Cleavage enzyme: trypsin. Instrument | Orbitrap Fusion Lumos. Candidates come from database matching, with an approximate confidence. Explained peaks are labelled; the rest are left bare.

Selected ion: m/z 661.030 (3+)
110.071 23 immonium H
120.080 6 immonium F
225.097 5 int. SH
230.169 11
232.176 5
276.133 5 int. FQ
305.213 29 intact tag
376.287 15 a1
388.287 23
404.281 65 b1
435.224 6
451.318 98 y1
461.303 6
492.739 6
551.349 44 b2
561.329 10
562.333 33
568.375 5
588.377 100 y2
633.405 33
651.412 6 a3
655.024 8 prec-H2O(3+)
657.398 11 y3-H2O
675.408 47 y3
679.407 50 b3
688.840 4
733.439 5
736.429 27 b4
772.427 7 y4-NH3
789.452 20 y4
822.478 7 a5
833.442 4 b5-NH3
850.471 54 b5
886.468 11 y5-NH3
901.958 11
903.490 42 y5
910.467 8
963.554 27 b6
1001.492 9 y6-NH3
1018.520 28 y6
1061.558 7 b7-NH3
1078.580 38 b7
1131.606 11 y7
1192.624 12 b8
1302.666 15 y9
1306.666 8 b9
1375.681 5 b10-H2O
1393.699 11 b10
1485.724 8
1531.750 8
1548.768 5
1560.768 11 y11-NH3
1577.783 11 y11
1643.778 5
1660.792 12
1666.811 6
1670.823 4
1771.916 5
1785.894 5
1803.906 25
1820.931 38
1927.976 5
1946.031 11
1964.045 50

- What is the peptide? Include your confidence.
  1) (+304.21)-VFQGNLDNNSHK(+304.21) | near certain, 99%

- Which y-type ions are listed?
  y1, y2, y3, y4, y5, y6, y7, y9 and y11.

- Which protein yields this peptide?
  Lactadherin (Mfge8, P21956), residues 419 to 430.